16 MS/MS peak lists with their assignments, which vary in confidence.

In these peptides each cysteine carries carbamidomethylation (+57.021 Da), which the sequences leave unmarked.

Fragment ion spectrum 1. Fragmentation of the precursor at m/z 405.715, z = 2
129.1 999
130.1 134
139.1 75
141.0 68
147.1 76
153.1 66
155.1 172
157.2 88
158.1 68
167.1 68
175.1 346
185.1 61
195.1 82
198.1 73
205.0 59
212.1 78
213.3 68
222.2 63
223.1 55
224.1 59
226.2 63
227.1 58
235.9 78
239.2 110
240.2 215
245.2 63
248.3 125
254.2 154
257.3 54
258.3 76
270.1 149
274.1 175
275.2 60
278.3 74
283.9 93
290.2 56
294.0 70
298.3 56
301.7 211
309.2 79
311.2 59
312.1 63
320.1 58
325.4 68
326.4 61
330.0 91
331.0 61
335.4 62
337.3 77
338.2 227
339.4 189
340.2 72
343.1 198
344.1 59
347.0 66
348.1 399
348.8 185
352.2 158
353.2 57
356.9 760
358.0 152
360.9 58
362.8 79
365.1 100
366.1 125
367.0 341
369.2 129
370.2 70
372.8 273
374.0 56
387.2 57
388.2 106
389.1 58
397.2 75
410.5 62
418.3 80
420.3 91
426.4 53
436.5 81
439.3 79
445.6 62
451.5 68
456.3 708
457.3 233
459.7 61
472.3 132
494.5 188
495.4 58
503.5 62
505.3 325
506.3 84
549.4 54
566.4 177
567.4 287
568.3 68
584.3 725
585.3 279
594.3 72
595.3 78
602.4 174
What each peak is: -
Peptide candidates: no confident match

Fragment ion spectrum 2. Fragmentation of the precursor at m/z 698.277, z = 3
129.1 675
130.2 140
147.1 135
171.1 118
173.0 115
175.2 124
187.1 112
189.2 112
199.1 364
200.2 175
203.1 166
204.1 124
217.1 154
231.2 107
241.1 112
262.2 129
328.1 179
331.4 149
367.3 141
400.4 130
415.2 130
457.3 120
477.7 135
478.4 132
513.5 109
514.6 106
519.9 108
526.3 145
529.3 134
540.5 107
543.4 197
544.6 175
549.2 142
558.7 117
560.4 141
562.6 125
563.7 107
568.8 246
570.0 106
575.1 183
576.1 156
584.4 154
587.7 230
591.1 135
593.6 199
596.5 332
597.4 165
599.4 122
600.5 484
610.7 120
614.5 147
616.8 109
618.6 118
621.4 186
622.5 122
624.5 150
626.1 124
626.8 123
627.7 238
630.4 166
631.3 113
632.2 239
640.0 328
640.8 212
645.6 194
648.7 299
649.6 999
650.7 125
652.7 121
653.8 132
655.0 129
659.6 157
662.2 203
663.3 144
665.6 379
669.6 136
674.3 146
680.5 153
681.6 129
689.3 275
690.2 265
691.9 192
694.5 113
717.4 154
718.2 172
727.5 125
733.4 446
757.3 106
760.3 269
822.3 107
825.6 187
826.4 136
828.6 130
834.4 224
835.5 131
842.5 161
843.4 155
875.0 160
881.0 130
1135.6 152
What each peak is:
| m/z | ion |
|---|---|
| 175.2 | y1 +R |
| 262.2 | y2 +S |
| 478.4 | y4 +SE |
| 760.3 | y6 +S[Phospho]D |
| 217.1 | b2 +ES |
| 662.2 | y6-H3PO4 |
| 733.4 | y7-H3PO4 |
| 834.4 | y8-H3PO4 |
| 199.1 | b2-H2O |
| 328.1 | b3-H2O |
| 189.2 | a2 |
| 665.6 | p-H3PO4+++ |
| 835.5 | y8-H3PO4 iso1 |
Peptide candidates:
  ESESEAKVDGETAS[Phospho]DSESR 85%
  ESESEAKVDGETASDS[Phospho]ESR 10%
Modified residues: phosphorylation on S14; Intensity explained: 16%; Taxon: Homo sapiens

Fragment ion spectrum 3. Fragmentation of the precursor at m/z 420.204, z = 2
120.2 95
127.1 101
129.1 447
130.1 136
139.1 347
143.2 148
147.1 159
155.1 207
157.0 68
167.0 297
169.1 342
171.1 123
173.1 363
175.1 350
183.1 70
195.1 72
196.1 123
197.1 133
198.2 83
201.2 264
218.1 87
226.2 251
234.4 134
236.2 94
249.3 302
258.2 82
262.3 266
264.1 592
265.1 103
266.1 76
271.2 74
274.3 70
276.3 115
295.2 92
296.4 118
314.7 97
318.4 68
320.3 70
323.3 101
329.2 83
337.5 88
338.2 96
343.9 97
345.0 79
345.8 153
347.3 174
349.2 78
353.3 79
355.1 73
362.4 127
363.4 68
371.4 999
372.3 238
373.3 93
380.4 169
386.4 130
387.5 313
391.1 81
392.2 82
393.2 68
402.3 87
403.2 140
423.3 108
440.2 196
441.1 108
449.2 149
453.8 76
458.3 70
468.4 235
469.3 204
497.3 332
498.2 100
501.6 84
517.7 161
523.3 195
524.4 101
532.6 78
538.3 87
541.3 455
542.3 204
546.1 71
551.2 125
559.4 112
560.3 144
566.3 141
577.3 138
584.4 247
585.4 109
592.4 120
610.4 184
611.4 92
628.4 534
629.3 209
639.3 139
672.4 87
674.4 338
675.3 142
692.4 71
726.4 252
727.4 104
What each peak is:
| m/z | ion |
|---|---|
| 175.1 | y1 +R |
| 274.3 | y2 +V |
| 458.3 | y4 +SP |
| 639.3 | y5 +T[Phospho] |
| 320.3 | y5++ |
| 726.4 | y6 +S |
| 201.2 | b2 +LS |
| 566.3 | b5 +T[Phospho]SP |
| 353.3 | y3-H2O |
| 541.3 | y5-H3PO4 |
| 271.2 | y5-H3PO4++ |
| 628.4 | y6-H3PO4 |
| 183.1 | b2-H2O |
| 173.1 | a2 |
| 542.3 | y5-H3PO4 iso1 |
| 629.3 | y6-H3PO4 iso1 |
| 727.4 | y6 iso1 |
Peptide candidates:
  LST[Phospho]SPVR 85%
  something else 15%
Modified residues: phosphorylation on T3; Intensity explained: 21%

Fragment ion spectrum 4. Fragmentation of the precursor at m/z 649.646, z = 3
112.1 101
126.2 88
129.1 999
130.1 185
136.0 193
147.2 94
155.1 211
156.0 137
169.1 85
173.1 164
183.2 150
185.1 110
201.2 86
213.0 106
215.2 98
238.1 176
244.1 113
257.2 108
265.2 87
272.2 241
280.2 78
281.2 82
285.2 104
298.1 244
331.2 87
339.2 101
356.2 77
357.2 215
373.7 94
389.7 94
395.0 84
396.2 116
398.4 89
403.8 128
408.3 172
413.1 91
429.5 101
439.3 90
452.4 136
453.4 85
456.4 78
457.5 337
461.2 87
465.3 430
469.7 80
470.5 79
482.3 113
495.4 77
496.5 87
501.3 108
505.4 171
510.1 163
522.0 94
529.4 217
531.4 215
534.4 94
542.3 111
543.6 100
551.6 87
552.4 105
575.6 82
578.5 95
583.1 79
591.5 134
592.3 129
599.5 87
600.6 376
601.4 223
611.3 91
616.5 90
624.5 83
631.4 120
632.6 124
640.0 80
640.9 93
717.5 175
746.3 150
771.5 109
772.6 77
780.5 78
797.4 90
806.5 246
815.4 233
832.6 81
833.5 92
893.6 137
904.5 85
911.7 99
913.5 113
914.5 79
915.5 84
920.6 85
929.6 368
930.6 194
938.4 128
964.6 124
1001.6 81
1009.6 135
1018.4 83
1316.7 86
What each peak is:
| m/z | ion |
|---|---|
| 147.2 | y1 +K |
| 529.4 | y5 |
| 616.5 | y6 +S |
| 717.5 | y7 +T |
| 832.6 | y8 +D |
| 929.6 | y9 +P |
| 465.3 | y9++ |
| 396.2 | b7++ |
| 904.5 | b8 +L |
| 1018.4 | b9 +N |
| 129.1 | y1-H2O |
| 201.2 | y2-NH3 |
| 456.4 | y9-H2O++ |
| 403.8 | b8-H3PO4++ |
| 930.6 | y9 iso1 |
Peptide candidates:
  KSHSS[Phospho]PSLNPDTSPITAK 55%
  KSHS[Phospho]SPSLNPDTSPITAK 15%
  KS[Phospho]HSSPSLNPDTSPITAK 10%
  KSHSSPS[Phospho]LNPDTSPITAK 10%
Taxon: Homo sapiens

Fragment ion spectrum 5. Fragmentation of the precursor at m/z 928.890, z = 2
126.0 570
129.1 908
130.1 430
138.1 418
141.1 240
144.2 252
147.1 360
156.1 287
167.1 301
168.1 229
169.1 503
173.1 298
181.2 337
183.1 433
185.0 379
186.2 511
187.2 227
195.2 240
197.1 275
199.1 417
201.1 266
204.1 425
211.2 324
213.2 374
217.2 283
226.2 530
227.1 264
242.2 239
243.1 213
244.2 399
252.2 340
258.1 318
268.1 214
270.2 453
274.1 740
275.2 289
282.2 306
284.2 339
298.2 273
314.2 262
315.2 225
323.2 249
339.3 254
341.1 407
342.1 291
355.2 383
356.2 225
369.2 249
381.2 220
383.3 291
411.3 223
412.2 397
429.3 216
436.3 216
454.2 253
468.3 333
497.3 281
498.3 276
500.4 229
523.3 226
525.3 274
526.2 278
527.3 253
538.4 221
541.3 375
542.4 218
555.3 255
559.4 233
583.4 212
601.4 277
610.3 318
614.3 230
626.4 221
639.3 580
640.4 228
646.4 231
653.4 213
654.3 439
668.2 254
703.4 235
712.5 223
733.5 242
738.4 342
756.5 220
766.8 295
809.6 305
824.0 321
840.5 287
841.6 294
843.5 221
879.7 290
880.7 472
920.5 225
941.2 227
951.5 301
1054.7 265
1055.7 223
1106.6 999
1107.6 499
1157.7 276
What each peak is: -
Peptide candidates: unknown

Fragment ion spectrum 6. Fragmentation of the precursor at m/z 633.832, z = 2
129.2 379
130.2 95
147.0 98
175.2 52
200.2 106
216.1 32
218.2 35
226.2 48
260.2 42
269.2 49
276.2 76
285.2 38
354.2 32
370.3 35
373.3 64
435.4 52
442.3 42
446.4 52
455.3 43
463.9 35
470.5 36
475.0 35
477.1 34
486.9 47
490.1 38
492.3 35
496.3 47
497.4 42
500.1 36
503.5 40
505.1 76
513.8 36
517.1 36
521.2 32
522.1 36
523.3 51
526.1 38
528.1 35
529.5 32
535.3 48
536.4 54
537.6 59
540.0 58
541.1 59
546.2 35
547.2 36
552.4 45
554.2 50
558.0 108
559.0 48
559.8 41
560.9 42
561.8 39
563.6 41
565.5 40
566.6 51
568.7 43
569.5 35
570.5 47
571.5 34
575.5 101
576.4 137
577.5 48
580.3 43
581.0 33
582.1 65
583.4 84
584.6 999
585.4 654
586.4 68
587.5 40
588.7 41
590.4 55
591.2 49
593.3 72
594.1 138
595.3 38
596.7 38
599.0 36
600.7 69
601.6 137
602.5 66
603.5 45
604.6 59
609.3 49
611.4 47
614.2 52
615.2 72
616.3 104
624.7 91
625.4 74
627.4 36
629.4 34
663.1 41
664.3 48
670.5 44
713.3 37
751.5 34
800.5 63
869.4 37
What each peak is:
| m/z | ion |
|---|---|
| 147.0 | y1 +K |
| 260.2 | b2 +QM |
| 373.3 | b3 +I |
| 129.2 | y1-H2O |
| 584.6 | p-H3PO4++ |
| 624.7 | p-H2O++ |
Peptide candidates:
  QMIAVVTLS[Phospho]PK 30%
  RKS[Phospho]QEAQVLK 20%
  QMIAVVT[Phospho]LSPK 5%
  something else 45%

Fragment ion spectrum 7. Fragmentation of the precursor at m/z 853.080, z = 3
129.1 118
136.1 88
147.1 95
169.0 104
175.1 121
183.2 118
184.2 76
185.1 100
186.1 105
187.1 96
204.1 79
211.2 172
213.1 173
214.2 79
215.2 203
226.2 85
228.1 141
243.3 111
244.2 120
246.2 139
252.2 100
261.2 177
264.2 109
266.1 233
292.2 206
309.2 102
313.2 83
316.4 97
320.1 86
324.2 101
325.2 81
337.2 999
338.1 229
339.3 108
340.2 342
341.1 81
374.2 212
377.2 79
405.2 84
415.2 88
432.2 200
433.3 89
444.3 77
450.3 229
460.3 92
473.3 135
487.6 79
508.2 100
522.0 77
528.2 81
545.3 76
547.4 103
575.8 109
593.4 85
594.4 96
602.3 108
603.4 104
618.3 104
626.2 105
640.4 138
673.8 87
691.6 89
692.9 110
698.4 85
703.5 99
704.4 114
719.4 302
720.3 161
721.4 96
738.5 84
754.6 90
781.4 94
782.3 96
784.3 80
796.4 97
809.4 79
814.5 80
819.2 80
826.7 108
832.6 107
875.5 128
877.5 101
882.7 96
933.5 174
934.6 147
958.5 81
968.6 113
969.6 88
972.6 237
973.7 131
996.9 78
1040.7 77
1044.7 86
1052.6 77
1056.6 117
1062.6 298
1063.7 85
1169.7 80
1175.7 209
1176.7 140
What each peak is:
| m/z | ion |
|---|---|
| 147.1 | y1 +K |
| 261.2 | y2 +N |
| 374.2 | y3 +L |
| 473.3 | y4 +V |
| 602.3 | y5 +E |
| 703.5 | y6 +T |
| 832.6 | y7 +E |
| 933.5 | y8 +T |
| 1062.6 | y9 +E |
| 1175.7 | y10 +L |
| 215.2 | b2 +LT |
| 444.3 | b4 +QT |
| 698.4 | b6 +S[Phospho]S |
| 129.1 | y1-H2O |
| 244.2 | y2-NH3 |
| 781.4 | b7-H2O |
| 782.3 | b7-NH3 |
| 958.5 | b9-H3PO4 |
| 814.5 | y7-H2O or b15-H3PO4++ |
| 1063.7 | y9 iso1 |
| 1176.7 | y10 iso1 |
Peptide candidates:
  LTQTS[Phospho]STEQLNVLETETEVLNK 35%
  LTQTSS[Phospho]TEQLNVLETETEVLNK 30%
  LTQTSST[Phospho]EQLNVLETETEVLNK 25%
  LTQT[Phospho]SSTEQLNVLETETEVLNK 5%
Taxon: Homo sapiens

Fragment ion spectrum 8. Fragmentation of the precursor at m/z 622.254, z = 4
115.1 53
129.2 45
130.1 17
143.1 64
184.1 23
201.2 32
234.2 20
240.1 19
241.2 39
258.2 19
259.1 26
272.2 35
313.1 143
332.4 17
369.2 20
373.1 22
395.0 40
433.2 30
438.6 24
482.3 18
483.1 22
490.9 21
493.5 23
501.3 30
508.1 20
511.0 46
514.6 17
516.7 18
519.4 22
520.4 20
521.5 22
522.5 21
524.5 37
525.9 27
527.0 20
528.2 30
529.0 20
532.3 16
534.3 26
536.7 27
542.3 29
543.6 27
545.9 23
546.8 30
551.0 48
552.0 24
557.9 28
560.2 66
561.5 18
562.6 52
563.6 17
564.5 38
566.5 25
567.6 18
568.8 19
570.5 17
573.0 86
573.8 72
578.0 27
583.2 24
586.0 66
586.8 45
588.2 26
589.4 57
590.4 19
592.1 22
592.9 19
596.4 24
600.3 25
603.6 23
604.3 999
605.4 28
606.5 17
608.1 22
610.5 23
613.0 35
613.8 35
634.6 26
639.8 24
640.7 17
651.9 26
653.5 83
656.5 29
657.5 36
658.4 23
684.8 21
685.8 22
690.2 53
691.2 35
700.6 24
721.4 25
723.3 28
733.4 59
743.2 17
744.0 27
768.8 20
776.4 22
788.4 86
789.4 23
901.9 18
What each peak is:
| m/z | ion |
|---|---|
| 788.4 | y8 |
| 653.5 | y18+++ |
| 143.1 | b2 +AA |
| 272.2 | b3 +E |
| 789.4 | y8 iso1 |
Peptide candidates:
  AAEEQGDDQDSEKS[Phospho]KPAGSDGER 80%
  AAEEQGDDQDS[Phospho]EKSKPAGSDGER 20%
Taxon: Homo sapiens

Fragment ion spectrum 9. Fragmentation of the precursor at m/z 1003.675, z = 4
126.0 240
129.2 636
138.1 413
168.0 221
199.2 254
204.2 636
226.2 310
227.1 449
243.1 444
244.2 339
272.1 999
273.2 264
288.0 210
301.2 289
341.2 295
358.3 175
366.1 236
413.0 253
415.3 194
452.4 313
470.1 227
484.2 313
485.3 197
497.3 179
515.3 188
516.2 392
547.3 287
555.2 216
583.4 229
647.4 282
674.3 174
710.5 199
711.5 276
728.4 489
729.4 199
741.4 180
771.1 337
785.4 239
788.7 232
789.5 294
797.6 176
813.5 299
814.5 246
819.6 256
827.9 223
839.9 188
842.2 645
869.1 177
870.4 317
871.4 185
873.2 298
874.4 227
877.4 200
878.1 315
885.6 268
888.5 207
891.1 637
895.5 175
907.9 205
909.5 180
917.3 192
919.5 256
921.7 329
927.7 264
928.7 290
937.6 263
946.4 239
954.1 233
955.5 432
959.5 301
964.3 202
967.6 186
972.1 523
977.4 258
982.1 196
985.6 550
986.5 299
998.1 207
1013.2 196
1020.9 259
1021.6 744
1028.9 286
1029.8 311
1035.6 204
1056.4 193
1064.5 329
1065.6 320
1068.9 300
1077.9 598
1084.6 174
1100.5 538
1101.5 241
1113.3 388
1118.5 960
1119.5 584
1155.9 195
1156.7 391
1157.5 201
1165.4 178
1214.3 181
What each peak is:
| m/z | ion |
|---|---|
| 301.2 | y3 +GPK |
| 415.3 | y4 +N |
| 516.2 | y5 +T |
| 728.4 | y7 +PD |
| 895.5 | y8 +S[Phospho] |
| 985.6 | y19++ |
| 1020.9 | y20++ +A |
| 1077.9 | y21++ +L |
| 1113.3 | y22++ +A |
| 1156.7 | y23++ +S |
| 674.3 | b6 |
| 789.5 | b7 +D |
| 888.5 | b8 +V |
| 1118.5 | b10 +DD |
| 129.2 | y1-H2O |
| 226.2 | y2-H2O |
| 972.1 | y20-H3PO4++ |
| 484.2 | b4-H2O |
| 877.4 | y17++ or y8-H2O |
| 729.4 | y7 iso1 |
| 1119.5 | b10 iso1 |
Peptide candidates:
  EDEKGDDVDDPENQNSALADTDASGGLTKES[Phospho]PDTNGPK 90%
Modified residues: phosphorylation on S31; Intensity explained: 26%; Taxon: Homo sapiens

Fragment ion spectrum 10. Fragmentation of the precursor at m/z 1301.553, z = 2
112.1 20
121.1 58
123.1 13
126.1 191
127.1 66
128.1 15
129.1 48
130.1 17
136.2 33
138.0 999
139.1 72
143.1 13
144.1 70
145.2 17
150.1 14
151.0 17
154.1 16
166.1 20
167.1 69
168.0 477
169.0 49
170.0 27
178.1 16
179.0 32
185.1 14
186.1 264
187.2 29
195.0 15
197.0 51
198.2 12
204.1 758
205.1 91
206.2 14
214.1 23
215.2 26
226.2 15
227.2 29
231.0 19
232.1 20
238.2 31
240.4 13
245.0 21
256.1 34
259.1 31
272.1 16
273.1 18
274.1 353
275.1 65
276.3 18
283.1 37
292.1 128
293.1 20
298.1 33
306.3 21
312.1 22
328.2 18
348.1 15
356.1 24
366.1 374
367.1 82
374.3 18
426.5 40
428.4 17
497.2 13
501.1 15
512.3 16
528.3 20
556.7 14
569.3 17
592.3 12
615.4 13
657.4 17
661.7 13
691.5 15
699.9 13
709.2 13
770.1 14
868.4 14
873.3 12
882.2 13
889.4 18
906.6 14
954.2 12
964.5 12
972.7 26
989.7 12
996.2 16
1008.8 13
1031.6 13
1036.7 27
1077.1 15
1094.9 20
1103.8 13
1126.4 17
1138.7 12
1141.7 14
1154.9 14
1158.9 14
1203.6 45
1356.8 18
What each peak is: -
Peptide candidates: unidentified

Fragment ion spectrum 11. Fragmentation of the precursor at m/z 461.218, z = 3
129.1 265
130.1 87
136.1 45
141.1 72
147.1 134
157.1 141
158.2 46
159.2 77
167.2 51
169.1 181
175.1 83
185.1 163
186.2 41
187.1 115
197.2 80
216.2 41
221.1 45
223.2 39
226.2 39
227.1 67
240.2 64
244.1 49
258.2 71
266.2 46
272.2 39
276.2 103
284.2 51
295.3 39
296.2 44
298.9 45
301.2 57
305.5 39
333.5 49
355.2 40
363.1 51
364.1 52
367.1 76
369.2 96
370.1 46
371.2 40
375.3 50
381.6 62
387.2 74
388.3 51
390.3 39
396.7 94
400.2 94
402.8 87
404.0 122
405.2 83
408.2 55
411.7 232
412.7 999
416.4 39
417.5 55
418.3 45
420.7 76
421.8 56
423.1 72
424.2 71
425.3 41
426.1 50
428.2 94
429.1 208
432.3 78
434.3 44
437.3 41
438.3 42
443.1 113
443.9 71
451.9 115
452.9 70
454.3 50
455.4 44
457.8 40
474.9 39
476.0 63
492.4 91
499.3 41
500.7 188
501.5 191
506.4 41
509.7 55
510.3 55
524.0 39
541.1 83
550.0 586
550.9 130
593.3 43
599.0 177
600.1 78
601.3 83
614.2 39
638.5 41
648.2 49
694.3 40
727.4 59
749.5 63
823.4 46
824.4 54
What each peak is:
| m/z | ion |
|---|---|
| 147.1 | y1 +K |
| 129.1 | y1-H2O |
| 412.7 | y7-H3PO4++ |
| 272.2 | b5-H3PO4++ |
| 276.2 | y2 or b2 |
| 136.1 | imm Y |
Peptide candidates:
  KFALT[Phospho]SSYQEK 75%
  KFALTSS[Phospho]YQEK 15%
  KFALTS[Phospho]SYQEK 5%

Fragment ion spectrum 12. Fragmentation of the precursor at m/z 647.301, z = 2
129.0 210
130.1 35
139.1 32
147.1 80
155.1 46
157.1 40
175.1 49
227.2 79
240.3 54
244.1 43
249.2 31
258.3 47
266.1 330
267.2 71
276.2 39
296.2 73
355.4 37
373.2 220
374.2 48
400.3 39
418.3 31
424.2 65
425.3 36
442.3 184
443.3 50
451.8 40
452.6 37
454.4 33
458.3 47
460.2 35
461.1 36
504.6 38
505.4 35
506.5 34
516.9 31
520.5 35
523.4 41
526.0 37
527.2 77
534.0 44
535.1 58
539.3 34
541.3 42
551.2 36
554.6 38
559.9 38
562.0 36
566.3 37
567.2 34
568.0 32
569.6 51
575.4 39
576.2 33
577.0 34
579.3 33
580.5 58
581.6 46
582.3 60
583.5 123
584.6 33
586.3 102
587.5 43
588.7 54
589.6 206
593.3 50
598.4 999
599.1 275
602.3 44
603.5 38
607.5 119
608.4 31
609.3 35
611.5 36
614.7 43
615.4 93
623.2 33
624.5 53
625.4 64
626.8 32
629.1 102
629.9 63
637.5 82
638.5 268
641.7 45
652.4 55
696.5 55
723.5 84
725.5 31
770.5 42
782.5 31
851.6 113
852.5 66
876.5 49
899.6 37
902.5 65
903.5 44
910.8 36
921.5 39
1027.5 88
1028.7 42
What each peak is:
| m/z | ion |
|---|---|
| 175.1 | y1 +R |
| 400.3 | y3 +PQ |
| 244.1 | b2 +RS |
| 442.3 | b4 +PT |
| 696.5 | b6 +SS[Phospho] |
| 227.2 | b2-NH3 |
| 424.2 | b4-H2O |
| 876.5 | b8-H2O |
| 129.0 | a1 |
| 638.5 | p-H2O++ |
| 443.3 | b4 iso1 |
Peptide candidates:
  RSPTSS[Phospho]PTPQR 70%
  RSPTS[Phospho]SPTPQR 20%
Taxon: Homo sapiens

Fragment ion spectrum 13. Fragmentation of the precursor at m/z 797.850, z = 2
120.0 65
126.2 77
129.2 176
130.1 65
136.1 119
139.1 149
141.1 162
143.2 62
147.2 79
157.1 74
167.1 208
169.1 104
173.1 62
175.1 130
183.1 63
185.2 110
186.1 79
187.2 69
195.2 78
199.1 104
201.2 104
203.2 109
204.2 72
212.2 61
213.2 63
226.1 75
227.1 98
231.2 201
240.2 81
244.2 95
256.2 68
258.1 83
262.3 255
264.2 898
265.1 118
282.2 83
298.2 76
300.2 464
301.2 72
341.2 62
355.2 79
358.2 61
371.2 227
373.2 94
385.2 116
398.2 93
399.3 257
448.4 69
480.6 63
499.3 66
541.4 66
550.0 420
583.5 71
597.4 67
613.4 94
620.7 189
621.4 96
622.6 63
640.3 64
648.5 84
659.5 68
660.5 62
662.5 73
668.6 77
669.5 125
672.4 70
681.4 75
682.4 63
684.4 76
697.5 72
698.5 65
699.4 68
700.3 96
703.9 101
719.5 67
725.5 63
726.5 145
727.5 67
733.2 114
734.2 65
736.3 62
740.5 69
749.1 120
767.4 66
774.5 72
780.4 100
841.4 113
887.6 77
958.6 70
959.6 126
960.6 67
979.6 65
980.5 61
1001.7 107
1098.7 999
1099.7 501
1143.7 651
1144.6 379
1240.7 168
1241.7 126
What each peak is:
| m/z | ion |
|---|---|
| 175.1 | y1 +R |
| 385.2 | y3 +PL |
| 499.3 | y4 +N |
| 613.4 | y5 +N |
| 726.5 | y6 +I |
| 841.4 | y7 +D |
| 1001.7 | y8 +C |
| 1098.7 | y9 +P |
| 550.0 | y9++ |
| 231.2 | b2 +TE |
| 398.2 | b3 +S[Phospho] |
| 157.1 | y1-H2O |
| 213.2 | b2-H2O |
| 300.2 | b3-H3PO4 |
| 399.3 | b4-H3PO4 |
| 736.3 | b6-H2O |
| 203.2 | a2 |
| 749.1 | p-H3PO4++ |
| 727.5 | y6 iso1 |
| 1099.7 | y9 iso1 |
Peptide candidates:
  TES[Phospho]VPCDINNPLR 98%
Modified residues: phosphorylation on S3; Intensity explained: 32%; Taxon: Homo sapiens

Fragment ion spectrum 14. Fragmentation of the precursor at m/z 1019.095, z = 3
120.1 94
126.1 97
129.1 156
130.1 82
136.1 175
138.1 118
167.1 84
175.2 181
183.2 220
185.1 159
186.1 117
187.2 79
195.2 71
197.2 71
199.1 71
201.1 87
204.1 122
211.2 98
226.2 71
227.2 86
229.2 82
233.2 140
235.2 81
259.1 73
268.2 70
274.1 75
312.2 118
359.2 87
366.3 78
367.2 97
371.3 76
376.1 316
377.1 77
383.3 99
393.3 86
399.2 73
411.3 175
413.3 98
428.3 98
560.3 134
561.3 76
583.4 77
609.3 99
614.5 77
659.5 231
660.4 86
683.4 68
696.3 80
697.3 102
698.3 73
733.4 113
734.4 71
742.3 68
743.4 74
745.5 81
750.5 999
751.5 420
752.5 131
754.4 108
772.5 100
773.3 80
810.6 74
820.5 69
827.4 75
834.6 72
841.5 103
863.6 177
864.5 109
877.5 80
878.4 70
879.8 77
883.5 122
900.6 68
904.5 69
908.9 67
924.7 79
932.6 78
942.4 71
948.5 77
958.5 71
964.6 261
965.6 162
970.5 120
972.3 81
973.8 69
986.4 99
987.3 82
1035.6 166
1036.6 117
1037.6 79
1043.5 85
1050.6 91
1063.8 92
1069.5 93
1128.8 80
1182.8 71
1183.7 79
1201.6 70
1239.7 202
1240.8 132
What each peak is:
| m/z | ion |
|---|---|
| 175.2 | y1 +R |
| 312.2 | y2 +H |
| 411.3 | y3 +V |
| 750.5 | y6 +PNQ |
| 376.1 | y6++ |
| 863.6 | y7 +L |
| 964.6 | y8 +T |
| 1035.6 | y9 +A |
| 1182.8 | y10 +F |
| 1239.7 | y11 +G |
| 229.2 | b2 +LD |
| 908.9 | b14++ |
| 393.3 | y3-H2O |
| 733.4 | y6-NH3 |
| 211.2 | b2-H2O |
| 810.6 | b13-H3PO4++ |
| 201.1 | a2 |
| 120.1 | imm F |
| 136.1 | imm Y |
| 734.4 | y6-NH3 iso1 |
| 864.5 | y7 iso1 |
| 965.6 | y8 iso1 |
| 1036.6 | y9 iso1 |
| 1240.8 | y11 iso1 |
Peptide candidates:
  LDPYDS[Phospho]S[Phospho]EDDKEYVGFATLPNQVHR 70%
  LDPY[Phospho]DS[Phospho]SEDDKEYVGFATLPNQVHR 10%
  LDPYDS[Phospho]SEDDKEY[Phospho]VGFATLPNQVHR 5%
  LDPY[Phospho]DSS[Phospho]EDDKEYVGFATLPNQVHR 5%
Taxon: Homo sapiens

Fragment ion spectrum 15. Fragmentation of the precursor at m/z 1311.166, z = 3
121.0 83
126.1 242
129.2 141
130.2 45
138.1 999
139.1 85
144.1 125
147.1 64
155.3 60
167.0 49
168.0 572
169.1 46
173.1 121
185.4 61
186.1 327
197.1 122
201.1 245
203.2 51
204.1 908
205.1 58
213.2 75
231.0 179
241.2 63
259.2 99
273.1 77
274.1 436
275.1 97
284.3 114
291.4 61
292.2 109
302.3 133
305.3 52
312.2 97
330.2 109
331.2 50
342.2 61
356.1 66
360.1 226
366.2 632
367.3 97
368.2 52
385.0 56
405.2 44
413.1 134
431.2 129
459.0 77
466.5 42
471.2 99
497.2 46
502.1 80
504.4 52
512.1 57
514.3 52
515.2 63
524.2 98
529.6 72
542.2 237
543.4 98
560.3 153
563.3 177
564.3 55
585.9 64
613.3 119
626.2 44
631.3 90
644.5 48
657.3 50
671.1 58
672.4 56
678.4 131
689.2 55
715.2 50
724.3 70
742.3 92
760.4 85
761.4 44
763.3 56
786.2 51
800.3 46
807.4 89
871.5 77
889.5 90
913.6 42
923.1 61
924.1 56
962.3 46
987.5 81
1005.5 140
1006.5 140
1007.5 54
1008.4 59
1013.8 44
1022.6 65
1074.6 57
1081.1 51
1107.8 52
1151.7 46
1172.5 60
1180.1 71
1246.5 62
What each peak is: -
Peptide candidates: not identified

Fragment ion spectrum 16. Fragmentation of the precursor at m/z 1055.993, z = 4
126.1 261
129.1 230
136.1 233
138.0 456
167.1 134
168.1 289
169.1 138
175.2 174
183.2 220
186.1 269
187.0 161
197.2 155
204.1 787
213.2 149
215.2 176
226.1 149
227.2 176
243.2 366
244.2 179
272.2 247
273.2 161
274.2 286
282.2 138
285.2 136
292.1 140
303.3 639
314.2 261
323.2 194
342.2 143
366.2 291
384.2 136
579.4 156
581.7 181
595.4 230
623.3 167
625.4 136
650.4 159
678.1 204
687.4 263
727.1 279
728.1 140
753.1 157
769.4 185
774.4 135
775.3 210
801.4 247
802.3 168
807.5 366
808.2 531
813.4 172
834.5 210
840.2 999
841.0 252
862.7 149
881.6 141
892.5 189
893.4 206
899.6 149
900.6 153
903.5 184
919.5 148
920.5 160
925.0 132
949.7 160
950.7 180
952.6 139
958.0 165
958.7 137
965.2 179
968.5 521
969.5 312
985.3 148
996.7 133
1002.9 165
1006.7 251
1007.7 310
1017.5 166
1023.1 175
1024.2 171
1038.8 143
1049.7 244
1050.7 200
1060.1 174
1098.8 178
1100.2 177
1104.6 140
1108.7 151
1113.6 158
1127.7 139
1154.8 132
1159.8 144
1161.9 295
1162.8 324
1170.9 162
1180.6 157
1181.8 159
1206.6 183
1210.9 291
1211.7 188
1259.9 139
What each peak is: -
Peptide candidates: unassigned

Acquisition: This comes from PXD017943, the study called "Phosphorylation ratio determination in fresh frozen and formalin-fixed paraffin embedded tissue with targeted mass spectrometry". Origin (species): Homo sapiens. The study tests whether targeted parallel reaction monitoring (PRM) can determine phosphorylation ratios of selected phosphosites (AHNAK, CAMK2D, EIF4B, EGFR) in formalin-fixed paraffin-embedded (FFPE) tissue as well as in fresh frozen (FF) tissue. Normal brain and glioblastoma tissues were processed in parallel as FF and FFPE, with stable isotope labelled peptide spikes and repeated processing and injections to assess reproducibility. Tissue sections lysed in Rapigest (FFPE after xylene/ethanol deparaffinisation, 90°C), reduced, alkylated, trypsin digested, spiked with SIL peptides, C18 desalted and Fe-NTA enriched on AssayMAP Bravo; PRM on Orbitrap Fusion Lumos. Recorded on Orbitrap Fusion Lumos. Fragment masses are of low resolution, good to about 0.5 m/z.